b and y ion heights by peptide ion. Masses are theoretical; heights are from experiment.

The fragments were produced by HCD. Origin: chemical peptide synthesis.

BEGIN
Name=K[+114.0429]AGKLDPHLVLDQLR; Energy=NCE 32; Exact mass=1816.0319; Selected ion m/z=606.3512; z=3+
m/z	intensidade	atribuição
175.119	70	y1
288.203	10	y2
314.182	100	b2
371.204	40	b3
416.262	160	y3
481.264	130	b8 2+
497.296	390	y8 2+
499.299	50	b4
531.289	110	y4
537.806	80	b9 2+
545.822	690	y9 2+
587.341	40	b10 2+
612.383	40	b5
644.373	320	y5
659.878	20	y11 2+
701.396	20	b12 2+
727.410	1000	b6
743.441	670	y6
752.436	100	y13 2+
787.954	50	y14 2+
824.462	10	b7
856.525	790	y7
961.521	20	b8
993.584	80	y8
1090.637	90	y9
1205.664	10	y10
END

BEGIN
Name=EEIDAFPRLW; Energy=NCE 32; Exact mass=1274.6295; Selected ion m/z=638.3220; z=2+
m/z	intensidade	atribuição
205.097	30	y1
259.092	460	b2
318.181	10	y2
359.705	10	y5 2+
372.177	20	b3
474.282	50	y3
487.203	10	b4
571.335	1000	y4
718.404	590	y5
789.441	720	y6
904.468	970	y7
958.463	10	b8
1017.552	360	y8
1146.594	10	y9
END

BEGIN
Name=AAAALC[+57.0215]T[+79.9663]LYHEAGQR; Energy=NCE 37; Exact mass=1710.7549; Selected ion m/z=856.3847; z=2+
m/z	intensidade	atribuição
143.081	370	b2
175.119	160	y1
214.119	1000	b3
285.156	690	b4
360.199	190	y3
398.240	190	b5
431.236	460	y4
560.279	390	y5
697.338	720	y6
860.401	760	y7
973.485	460	y8
END

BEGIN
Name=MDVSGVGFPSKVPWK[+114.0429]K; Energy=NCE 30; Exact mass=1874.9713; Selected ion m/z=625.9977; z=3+
m/z	intensidade	atribuição
147.113	60	y1
247.075	1000	b2
336.695	60	y4 2+
346.143	170	b3
389.251	140	y2
433.175	50	b4
490.197	40	b5
493.793	10	y7 2+
542.319	410	y8 2+
575.330	40	y3
589.265	20	b6
615.853	100	y9 2+
644.364	310	y10 2+
646.286	10	b7
672.383	760	y4
693.898	130	y11 2+
722.409	430	y12 2+
765.925	1000	y13 2+
771.451	140	y5
793.355	20	b8
815.459	550	y14 2+
872.973	490	y15 2+
899.546	30	y6
986.578	50	y7
1083.631	520	y8
1204.603	10	b12
1230.699	20	y9
1287.721	90	y10
END

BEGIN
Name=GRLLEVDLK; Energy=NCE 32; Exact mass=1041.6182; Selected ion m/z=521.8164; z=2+
m/z	intensidade	atribuição
147.113	220	y1
214.130	20	b2
260.197	370	y2
375.224	30	y3
392.222	10	b7 2+
440.298	20	b4
474.292	20	y4
569.341	130	b5
603.335	20	y5
668.409	60	b6
783.436	1000	b7
829.503	20	y7
896.520	110	b8
END

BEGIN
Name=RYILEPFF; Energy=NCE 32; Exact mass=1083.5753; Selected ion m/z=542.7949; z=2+
m/z	intensidade	atribuição
166.086	200	y1
273.674	10	b4 2+
313.155	80	y2
338.195	20	b5 2+
410.207	110	y3
433.256	60	b3
546.340	150	b4
675.382	1000	b5
772.435	50	b6
919.504	210	b7
END

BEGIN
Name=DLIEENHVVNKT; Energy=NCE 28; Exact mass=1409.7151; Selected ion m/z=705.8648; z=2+
m/z	intensidade	atribuição
120.066	30	y1
229.118	1000	b2
248.160	330	y2
342.202	390	b3
362.203	480	y3
461.272	300	y4
470.746	40	y8 2+
471.245	150	b4
475.733	20	b8 2+
535.267	210	y9 2+
560.340	150	y5
582.288	20	b10 2+
591.809	680	y10 2+
600.288	60	b5
646.336	80	b11 2+
648.351	190	y11 2+
714.330	30	b6
811.442	170	y7
851.389	230	b7
940.485	240	y8
950.458	510	b8
1049.526	480	b9
1069.527	490	y9
1163.569	240	b10
1182.611	170	y10
1291.664	10	b11
END

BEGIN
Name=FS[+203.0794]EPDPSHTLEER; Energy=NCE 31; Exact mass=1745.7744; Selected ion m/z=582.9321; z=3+
m/z	intensidade	atribuição
175.119	90	y1
304.162	170	y2
392.701	50	y6 2+
433.204	50	y3
436.217	20	y7 2+
484.743	580	y8 2+
542.257	90	y9 2+
546.288	80	y4
590.783	1000	y10 2+
647.336	140	y5
655.305	70	y11 2+
784.395	60	y6
871.427	50	y7
968.480	550	y8
1083.506	60	y9
1180.559	340	y10
1309.602	10	y11
END

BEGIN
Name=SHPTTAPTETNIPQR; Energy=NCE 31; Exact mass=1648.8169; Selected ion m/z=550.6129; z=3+
m/z	intensidade	atribuição
175.119	130	y1
200.619	80	y3 2+
225.098	470	b2
303.178	50	y2
346.672	10	b7 2+
397.196	20	b8 2+
400.230	1000	y3
423.199	20	b4
461.717	30	b9 2+
512.241	20	b10 2+
513.314	190	y4
524.246	50	b5
528.278	50	y9 2+
595.283	390	b6
627.357	250	y5
692.336	10	b7
713.370	10	y13 2+
728.405	290	y6
793.384	70	b8
857.448	120	y7
922.427	80	b9
958.495	70	y8
1023.474	20	b10
1055.548	20	y9
1137.517	80	b11
END